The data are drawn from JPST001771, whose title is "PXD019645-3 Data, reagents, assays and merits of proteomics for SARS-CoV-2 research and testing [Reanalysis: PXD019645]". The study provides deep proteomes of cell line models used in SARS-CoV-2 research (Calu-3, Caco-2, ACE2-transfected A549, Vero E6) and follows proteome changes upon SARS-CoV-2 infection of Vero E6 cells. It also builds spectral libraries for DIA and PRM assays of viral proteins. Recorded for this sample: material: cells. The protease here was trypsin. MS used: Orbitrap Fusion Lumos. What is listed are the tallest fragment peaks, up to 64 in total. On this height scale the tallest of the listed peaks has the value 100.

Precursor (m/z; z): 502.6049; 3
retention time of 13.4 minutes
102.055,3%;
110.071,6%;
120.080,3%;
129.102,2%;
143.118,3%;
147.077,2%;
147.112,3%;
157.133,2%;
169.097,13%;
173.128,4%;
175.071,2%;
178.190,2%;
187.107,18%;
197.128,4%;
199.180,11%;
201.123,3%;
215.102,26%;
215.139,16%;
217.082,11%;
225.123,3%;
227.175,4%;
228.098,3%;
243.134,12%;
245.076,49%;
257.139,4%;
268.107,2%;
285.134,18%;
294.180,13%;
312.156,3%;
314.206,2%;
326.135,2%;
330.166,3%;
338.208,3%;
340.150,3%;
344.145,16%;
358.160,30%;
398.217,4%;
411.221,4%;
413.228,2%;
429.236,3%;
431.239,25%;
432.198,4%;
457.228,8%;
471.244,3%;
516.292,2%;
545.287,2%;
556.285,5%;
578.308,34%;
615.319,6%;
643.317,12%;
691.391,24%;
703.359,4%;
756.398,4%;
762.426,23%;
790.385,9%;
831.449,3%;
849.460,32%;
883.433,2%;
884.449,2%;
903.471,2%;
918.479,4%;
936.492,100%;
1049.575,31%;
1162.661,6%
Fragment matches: 147.112 (y(1) +K); 294.180 (y(2) +F); 431.239 (y(3) +H); 578.308 (y(4) +F); 691.391 (y(5) +I); 762.426 (y(6) +A); 849.460 (y(7) +S); 936.492 (y(8) +S); 1049.575 (y(9) +I); 1162.661 (y(10) +L); 215.102 (b(2) +VD); 344.145 (b(3) +E); 457.228 (b(4) +L); 129.102 (y(1)-H2O); 413.228 (y(3)-H2O); 831.449 (y(7)-H2O); 918.479 (y(8)-H2O); 516.292 (y(9)-H2O++); 326.135 (b(3)-H2O); 187.107 (a(2)); 429.236 (a(4)); 147.077 (int SS-CO); 173.128 (int IS-CO); 175.071 (int SS); 199.180 (int LI-CO); 201.123 (int IS); 215.139 (int EL-CO); 217.082 (int DE-CO); 225.123 (int EL-H2O); 227.175 (int LI); 243.134 (int EL); 245.076 (int DE); 257.139 (int FH-CO); 285.134 (int FH); 314.206 (int LIS); 340.150 (int DEL-H2O); 358.160 (int DEL); 398.217 (int IFH); 471.244 (int DELI); 545.287 (int IFHF); 102.055 (imm(E)); 110.071 (imm(H)); 120.080 (imm(F))
Matches: {"VDELISSAIFHFK": 0.99}
PTMs: none; Molecular formula: C71H108N16O20; Theoretical neutral mass: 1504.7926 Da; Intensity explained: 87%; Bond coverage: 11 of 12; Neutral mass: 1504.793 Da; Order taken from the database: V1-D2